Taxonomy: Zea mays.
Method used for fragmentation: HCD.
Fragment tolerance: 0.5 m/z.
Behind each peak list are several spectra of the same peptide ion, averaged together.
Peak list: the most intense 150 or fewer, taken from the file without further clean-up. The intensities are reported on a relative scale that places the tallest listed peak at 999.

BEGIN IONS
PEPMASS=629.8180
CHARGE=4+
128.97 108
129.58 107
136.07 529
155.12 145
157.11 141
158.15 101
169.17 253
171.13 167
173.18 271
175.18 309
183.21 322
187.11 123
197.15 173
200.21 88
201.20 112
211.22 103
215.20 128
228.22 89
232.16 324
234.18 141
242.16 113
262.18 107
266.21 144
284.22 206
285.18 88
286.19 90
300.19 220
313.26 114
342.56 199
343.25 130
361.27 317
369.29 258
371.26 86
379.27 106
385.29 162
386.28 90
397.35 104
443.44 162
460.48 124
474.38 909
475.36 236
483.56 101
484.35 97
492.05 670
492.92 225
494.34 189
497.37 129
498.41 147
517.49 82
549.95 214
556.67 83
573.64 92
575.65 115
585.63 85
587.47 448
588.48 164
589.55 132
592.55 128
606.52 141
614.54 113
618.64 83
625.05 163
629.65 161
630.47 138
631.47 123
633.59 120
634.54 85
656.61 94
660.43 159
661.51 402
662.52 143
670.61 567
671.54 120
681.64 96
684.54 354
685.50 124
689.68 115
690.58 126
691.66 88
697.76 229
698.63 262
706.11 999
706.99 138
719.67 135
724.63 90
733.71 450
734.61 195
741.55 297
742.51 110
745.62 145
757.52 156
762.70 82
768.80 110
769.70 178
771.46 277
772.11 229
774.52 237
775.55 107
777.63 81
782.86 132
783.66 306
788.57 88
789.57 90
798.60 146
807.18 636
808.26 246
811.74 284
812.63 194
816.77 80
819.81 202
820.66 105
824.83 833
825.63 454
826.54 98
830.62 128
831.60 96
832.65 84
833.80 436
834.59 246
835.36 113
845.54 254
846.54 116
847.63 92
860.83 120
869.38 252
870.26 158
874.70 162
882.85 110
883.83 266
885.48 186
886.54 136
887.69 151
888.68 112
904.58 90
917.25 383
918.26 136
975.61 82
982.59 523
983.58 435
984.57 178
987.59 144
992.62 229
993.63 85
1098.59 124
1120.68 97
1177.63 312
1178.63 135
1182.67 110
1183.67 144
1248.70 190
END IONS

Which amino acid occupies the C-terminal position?
Arginine [R].

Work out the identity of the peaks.
- 136.07: Y immonium
- 175.18: y1
- 215.20: y2-17
- 232.16: y2
- 234.18: a2
- 262.18: b2
- 361.27: y3
- 474.38: y4
- 475.36: y4 isotope
- 587.47: y5
- 588.48: y5 isotope
- 661.51: b11-18(2+)
- 670.61: b11(2+)
- 684.54: y6
- 685.50: y6 isotope
- 706.11: b12(2+)
- 741.55: y7
- 742.51: y7 isotope
- 771.46: b13(2+)
- 807.18: b14(2+)
- 904.58: y8
- 917.25: b16(2+)
- 975.61: y9
- 1098.59: b9
- 1177.63: y11
- 1178.63: y11 isotope

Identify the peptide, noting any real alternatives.
NFDFPRPSHIQAMAYGPILEGR
Match confidence: almost certain, 99%

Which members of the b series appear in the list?
b2, b9, b11, b12, b13, b14 and b16.

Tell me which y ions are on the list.
y1, y2, y3, y4, y5, y6, y7, y8, y9 and y11.